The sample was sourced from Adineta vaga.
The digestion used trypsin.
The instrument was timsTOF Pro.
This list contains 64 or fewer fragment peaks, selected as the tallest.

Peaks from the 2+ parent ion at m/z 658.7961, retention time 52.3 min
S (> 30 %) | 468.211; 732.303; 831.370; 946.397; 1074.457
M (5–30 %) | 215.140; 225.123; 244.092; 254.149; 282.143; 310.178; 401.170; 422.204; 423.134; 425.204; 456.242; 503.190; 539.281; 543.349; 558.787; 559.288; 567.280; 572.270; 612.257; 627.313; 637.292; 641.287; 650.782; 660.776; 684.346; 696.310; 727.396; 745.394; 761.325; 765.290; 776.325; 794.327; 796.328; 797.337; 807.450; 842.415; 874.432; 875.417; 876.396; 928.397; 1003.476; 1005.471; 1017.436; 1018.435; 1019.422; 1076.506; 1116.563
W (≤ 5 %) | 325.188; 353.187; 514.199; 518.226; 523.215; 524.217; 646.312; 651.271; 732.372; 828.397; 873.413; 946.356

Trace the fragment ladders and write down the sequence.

Precursor at m/z 658.7961 and 2+, hence neutral mass 1315.578 Da.

Reading from the C-terminal end, the y series starts at water plus a proton (19.018):
y2 310.178: +291.160 = perhaps K + Y (order unknown)
y3 425.204: +115.026 = D
y4 572.270: +147.066 = F
y5 732.303: +160.033 = C(+57.02)
y6 831.370: +99.067 = V
y7 946.397: +115.027 = D
y8 1017.436: +71.039 = A
y9 1074.457: +57.021 = G
From: last y ion; to: whole peptide (MH+); difference: 242.13 = perhaps E + L/I, or K + N (order unknown)

From these steps alone: <gap 242.13>GADVC(cam)FD<gap 291.160>.

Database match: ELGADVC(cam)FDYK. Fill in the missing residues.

242.13 Da is EL, whose residues add up to 242.127.
291.160 Da is YK, whose residues add up to 291.158.
Total: 1315.575 Da calculated, 1315.578 Da from the precursor.

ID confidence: 99%
Interpreted peaks: {"215.140": "a2", "225.123": "b2-H2O", "244.092": "internal-GAD", "282.143": "b3-H2O", "310.178": "y2", "423.134": "internal-C(cam)FD", "425.204": "y3", "468.211": "b5-H2O", "567.280": "b6-H2O", "572.270": "y4", "732.303": "y5", "831.370": "y6", "928.397": "y7-H2O", "946.397": "y7", "1017.436": "y8", "1074.457": "y9"}
Probable second peptide in the scan: SILEEEC(cam)IVPK (2+), giving y6 745.394, y7 874.432, y8 1003.476, y9 1116.563